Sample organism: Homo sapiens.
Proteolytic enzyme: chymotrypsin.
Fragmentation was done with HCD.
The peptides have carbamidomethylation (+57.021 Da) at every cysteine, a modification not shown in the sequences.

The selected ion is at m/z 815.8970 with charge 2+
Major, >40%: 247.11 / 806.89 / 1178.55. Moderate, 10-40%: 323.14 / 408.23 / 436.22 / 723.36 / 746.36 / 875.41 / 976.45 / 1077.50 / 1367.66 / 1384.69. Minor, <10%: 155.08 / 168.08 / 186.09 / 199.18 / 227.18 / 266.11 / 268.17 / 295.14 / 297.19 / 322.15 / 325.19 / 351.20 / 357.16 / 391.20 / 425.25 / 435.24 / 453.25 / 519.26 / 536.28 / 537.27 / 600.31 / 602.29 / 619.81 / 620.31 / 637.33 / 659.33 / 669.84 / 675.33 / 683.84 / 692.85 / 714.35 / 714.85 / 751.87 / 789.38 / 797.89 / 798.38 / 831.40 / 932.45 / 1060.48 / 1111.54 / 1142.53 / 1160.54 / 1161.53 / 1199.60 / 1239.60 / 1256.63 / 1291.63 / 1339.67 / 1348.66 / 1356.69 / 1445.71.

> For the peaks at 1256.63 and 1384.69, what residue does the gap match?
A gap of 128.06 fits glutamine (Q), residue mass 128.06.

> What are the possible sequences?
QGPGLTTTESRQQPM (confident, 99%)

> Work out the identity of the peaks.
247.11: y2+, 659.33: y5+, 746.36: y6+, 875.41: y7+, 976.45: y8+, 1077.50: y9+, 1178.55: y10+, 1291.63: y11+, 1348.66: y12+, 1445.71: y13+, 723.36: y13++, 751.87: y14++, 186.09: b2+, 453.25: b5+, 1256.63: b12+, 1384.69: b13+, 692.85: b13++, 357.16: y3-H2O+, 1060.48: y9-NH3+, 1160.54: y10-H2O+, 1161.53: y10-NH3+, 714.35: y13-H2O++, 714.85: y13-NH3++, 168.08: b2-H2O+, 266.11: b3-NH3+, 322.15: b4-H2O+, 323.14: b4-NH3+, 435.24: b5-H2O+, 436.22: b5-NH3+, 536.28: b6-H2O+, 537.27: b6-NH3+, 637.33: b7-H2O+, 1111.54: b11-NH3+, 1239.60: b12-NH3+, 619.81: b12-H2O++, 620.31: b12-NH3++, 1367.66: b13-NH3+, 683.84: b13-H2O++, 425.25: a5+, 1356.69: a13+, 806.89: prec-H2O++, 155.08: internal GP, 268.17: internal PGL, 325.19: internal GPGL

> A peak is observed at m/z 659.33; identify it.
It is y5+ at m/z 659.33: the last 5 residues (RQQPM), charge 1+.